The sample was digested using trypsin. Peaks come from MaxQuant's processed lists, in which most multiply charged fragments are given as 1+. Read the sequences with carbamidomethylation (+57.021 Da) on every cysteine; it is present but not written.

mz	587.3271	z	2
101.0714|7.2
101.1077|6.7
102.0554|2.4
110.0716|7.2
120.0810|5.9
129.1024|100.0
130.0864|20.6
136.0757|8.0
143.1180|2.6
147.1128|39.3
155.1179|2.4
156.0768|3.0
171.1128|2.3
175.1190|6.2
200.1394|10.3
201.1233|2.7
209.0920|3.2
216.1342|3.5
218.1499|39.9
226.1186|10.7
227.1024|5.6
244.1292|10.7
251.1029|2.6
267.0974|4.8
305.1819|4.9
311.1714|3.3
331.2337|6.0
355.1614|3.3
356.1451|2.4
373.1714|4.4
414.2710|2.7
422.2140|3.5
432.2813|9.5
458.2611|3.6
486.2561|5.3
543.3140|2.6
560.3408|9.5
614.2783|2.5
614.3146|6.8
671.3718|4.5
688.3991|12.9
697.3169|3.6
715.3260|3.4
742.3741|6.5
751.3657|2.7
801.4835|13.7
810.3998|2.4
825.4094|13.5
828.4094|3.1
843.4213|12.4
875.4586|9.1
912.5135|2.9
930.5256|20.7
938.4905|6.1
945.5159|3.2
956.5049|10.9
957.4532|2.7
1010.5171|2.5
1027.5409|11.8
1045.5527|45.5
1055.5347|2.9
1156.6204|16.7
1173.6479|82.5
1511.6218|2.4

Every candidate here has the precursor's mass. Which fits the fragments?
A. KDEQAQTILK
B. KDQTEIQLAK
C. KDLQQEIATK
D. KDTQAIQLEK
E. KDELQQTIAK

It is E, KDELQQTIAK. Ion matches (b and y): 7 for A, 10 for B, 7 for C, 5 for D and 18 for E.

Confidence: 99%
Fragment annotation: 101.0714 (immonium Q), 101.1077 (a1), 102.0554 (immonium E), 129.1024 (y1-H2O), 130.0864 (y1-NH3), 147.1128 (y1), 200.1394 (y2-H2O), 201.1233 (y2-NH3), 216.1342 (a2), 218.1499 (y2), 226.1186 (b2-H2O), 227.1024 (b2-NH3), 244.1292 (b2), 331.2337 (y3), 355.1614 (b3-H2O), 356.1451 (b3-NH3), 373.1714 (b3), 414.2710 (y4-H2O), 422.2140 (b7 2+), 432.2813 (y4), 458.2611 (a4), 486.2561 (b4), 543.3140 (y5-NH3), 560.3408 (y5), 614.3146 (b5), 671.3718 (y6-NH3), 688.3991 (y6), 742.3741 (b6), 801.4835 (y7), 825.4094 (b7-H2O), 843.4213 (b7), 912.5135 (y8-H2O), 930.5256 (y8), 938.4905 (b8-H2O), 956.5049 (b8), 1010.5171 (b9-NH3), 1027.5409 (b9), 1045.5527 (y9), 1173.6479 (precursor)